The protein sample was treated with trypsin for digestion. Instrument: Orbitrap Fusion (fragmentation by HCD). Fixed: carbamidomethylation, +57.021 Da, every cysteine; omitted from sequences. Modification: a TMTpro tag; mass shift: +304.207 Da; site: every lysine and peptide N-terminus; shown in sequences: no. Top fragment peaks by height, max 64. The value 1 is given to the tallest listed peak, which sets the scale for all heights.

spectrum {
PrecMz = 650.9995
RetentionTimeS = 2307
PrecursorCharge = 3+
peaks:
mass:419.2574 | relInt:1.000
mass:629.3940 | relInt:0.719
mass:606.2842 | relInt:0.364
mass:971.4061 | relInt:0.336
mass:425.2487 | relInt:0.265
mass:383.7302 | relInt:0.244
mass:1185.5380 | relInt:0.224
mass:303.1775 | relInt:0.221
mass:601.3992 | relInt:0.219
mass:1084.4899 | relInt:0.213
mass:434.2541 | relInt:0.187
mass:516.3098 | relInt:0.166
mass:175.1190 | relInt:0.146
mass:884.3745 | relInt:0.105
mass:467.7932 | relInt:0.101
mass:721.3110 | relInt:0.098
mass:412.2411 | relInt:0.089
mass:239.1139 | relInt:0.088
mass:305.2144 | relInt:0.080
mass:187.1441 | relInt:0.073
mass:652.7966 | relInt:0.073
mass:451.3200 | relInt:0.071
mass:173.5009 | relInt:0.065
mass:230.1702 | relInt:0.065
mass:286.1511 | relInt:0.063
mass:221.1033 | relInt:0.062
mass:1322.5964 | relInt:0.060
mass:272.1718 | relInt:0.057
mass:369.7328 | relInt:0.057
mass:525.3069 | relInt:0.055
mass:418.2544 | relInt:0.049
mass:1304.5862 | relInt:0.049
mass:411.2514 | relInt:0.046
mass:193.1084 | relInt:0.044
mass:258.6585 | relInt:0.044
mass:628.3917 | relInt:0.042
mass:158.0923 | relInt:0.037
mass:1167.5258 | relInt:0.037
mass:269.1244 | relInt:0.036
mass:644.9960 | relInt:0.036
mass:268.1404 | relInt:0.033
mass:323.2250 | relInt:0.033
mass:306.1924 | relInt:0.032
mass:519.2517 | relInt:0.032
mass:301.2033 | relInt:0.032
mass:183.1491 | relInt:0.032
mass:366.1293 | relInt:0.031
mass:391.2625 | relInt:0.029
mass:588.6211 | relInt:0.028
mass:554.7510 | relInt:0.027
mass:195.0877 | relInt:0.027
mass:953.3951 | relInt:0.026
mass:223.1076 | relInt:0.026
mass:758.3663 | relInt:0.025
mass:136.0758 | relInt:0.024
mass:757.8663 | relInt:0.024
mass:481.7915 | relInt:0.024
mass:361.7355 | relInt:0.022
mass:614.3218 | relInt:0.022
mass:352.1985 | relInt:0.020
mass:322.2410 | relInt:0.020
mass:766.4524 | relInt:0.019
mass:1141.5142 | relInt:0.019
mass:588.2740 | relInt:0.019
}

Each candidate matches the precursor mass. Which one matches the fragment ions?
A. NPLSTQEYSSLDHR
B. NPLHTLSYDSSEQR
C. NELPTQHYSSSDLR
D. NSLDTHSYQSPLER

B fits best. Matching the b and y ions to the spectrum gives 5 for A, 16 for B, 2 for C and 2 for D.

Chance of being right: 99%
Identified fragments: 136.0758 Y immonium, 158.0923 y1-NH3, 175.1190 y1, 221.1033 internal-HT-H2O, 239.1139 internal-HT, 286.1511 y2-NH3, 303.1775 y2, 305.2144 intact tag, 352.1985 internal-LHT, 366.1293 internal-SYD, 383.7302 b4++, 391.2625 a1, 419.2574 b1, 425.2487 b5-H2O++, 434.2541 b5++, 481.7915 b6-H2O++, 516.3098 b2, 519.2517 y4, 525.3069 b7-H2O++, 588.2740 y5-H2O, 601.3992 a3, 606.2842 y5, 629.3940 b3, 644.9960 prec-H2O+++, 652.7966 y11-H2O++, 721.3110 y6, 757.8663 y13-H2O++, 758.3663 y13-H2O++ isotope, 766.4524 b4, 884.3745 y7, 953.3951 y8-H2O, 971.4061 y8, 1084.4899 y9, 1167.5258 y10-H2O, 1185.5380 y10, 1304.5862 y11-H2O, 1322.5964 y11